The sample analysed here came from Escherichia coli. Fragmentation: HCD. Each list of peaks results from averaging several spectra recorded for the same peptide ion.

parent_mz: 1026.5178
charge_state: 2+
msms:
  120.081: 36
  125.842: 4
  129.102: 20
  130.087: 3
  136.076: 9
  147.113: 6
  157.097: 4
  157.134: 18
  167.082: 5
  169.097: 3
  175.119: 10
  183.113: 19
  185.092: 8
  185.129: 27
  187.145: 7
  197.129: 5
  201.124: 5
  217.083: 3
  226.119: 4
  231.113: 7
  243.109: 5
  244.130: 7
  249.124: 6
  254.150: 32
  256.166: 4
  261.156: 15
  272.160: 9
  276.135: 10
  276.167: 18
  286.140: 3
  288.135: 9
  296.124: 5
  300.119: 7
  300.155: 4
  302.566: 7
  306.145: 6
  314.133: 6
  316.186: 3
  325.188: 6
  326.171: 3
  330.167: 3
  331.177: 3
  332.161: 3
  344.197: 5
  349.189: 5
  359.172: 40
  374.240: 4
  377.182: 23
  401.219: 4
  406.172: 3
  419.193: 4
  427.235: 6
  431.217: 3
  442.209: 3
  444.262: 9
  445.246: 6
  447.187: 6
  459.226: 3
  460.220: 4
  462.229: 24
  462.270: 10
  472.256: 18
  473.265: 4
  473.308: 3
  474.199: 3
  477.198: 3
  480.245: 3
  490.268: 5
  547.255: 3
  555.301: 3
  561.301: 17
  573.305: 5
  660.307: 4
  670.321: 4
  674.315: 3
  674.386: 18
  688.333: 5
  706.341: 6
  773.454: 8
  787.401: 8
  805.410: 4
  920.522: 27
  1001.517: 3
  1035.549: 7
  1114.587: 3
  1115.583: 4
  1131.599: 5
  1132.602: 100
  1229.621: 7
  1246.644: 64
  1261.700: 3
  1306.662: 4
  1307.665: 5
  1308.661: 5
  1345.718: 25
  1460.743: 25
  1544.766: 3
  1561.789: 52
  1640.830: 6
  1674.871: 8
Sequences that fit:
1. AGFTITDVN(deam)PDFVIVGETR, 99%
Intensity explained: 45%; Bond coverage: 14 of 18; Protein: Ribonucleotide monophosphatase NagD (nagD, P0AF24); Taxon: Escherichia coli
Marked peaks:
mz,ion
120.081,imm F
175.119,y1
276.135,b3
276.167,y2
286.140,VGE internal
288.135,GFT-18 internal
306.145,GFT internal
316.186,TIT internal
330.167,ITD internal
349.189,a4
359.172,b4-18
377.182,b4
431.217,TITD internal
459.226,PDFV internal
462.229,y4
462.270,a5
472.256,b5-18
473.265,b5-18 isotope
490.268,b5
561.301,y5
573.305,b6-18
674.386,y6
688.333,b7-18
706.341,b7
773.454,y7
787.401,b8-18
805.410,b8
920.522,y8
1035.549,y9
1114.587,y10-18
1115.583,y10-17
1132.602,y10
1229.621,y11-18
1544.766,y14-18